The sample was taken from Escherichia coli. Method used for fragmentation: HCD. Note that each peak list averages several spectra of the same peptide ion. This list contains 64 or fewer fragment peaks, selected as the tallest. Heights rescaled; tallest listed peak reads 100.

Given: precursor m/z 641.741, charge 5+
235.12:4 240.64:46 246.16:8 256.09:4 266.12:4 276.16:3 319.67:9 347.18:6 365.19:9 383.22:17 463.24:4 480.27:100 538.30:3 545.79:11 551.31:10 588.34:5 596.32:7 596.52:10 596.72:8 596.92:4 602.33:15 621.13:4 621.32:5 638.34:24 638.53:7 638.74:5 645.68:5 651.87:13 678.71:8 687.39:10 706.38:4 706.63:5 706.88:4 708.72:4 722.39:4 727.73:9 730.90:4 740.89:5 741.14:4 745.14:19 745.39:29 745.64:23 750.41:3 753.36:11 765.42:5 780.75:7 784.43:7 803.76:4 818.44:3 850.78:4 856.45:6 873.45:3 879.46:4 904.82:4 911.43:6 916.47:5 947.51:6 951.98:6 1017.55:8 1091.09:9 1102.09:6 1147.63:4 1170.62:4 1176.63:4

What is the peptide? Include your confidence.
NIHQQALRELVASGFNRVFLGTDSAPHAR, probability 0.99

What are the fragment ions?
internal-PH 235.12, y4 2+ 240.64, y2 246.16, internal-HQ 266.12, y5 2+ 276.16, y6 2+ 319.67, b3-H2O 347.18, b3 365.19, y3 383.22, y4-NH3 463.24, y4 480.27, b9 2+ 545.79, y5 551.31, y27 5+ 596.32, y27 5+ 13C 596.52, y27 5+ 13C2 596.72, y27 5+ 13C3 596.92, b10 2+ 602.33, y6 638.34, b17 3+ 645.68, b11 2+ 651.87, b18 3+ 678.71, b12 2+ 687.39, b13-NH3 2+ 722.39, b19 3+ 727.73, b13 2+ 730.90, b14-H2O 2+ 750.41, y7 753.36, b20 3+ 765.42, b21 3+ 784.43, b23 3+ 856.45, y25 3+ 904.82, y9 911.43, y17 2+ 916.47, y26 3+ 947.51, y18 2+ 951.98, b18 2+ 1017.55, b19 2+ 1091.09, b20 2+ 1147.63